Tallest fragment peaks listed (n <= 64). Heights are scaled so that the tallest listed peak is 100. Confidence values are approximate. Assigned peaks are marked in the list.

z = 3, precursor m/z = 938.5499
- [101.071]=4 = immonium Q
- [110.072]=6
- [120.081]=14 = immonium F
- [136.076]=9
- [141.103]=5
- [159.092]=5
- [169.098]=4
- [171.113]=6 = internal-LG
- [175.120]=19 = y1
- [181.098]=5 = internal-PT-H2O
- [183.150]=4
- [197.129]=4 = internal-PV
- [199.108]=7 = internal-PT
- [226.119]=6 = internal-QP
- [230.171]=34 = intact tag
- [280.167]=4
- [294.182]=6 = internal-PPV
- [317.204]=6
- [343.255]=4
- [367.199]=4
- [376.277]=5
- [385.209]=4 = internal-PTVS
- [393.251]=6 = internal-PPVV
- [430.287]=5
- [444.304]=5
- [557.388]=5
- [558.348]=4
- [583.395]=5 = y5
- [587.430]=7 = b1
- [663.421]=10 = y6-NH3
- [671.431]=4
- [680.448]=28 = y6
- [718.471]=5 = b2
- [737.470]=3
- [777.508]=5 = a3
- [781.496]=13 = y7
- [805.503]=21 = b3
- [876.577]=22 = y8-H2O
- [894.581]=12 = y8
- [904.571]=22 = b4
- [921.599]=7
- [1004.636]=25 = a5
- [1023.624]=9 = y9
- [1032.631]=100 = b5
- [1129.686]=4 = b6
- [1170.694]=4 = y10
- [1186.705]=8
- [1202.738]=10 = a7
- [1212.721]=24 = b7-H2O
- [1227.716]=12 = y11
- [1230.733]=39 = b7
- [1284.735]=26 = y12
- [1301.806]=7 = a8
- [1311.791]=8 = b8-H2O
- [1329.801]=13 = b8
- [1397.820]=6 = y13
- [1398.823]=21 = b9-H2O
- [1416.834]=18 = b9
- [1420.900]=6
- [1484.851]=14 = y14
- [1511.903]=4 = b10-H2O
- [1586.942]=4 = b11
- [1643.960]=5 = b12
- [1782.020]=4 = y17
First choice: [+229.1629]-K[+229.1629]MSVQPTVSLGGFEITPPVVLR
ID confidence: very strong, 99%
PTMs: a TMT 6/10/11-plex tag on the N-terminus and a TMT 6/10/11-plex tag on K1
Chemical formula: C123[13C]8H219N29[15N]2O34S
Calculated monoisotopic mass: 2812.6291 Da
Precursor error: -0.4 ppm
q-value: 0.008
Protein: Nucleophosmin (NPM1, P06748)
Position in protein: 80-101
Taxon: Homo sapiens
Measured neutral mass: 2812.628 Da
Peptide ends: one end was not made by the enzyme
Order taken from the database: P18-L21

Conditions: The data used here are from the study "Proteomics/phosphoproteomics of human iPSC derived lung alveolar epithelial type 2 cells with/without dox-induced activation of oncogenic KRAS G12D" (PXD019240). Source organism: Homo sapiens. The sample: strain: iPSC line with NKX2-1 GFP and SFTPC tdTomato reporters; material: iPSC-derived alveolar epithelial type 2 cells; genotype: doxycycline-inducible KRAS G12D in AAVS1; extract: whole proteome; tmt mix: doxycycline vs vehicle. The protease used was trypsin. Mass spectrometer: Q Exactive HF-X. Fragment peaks have been charge-reduced to 1+ wherever their charge could be determined.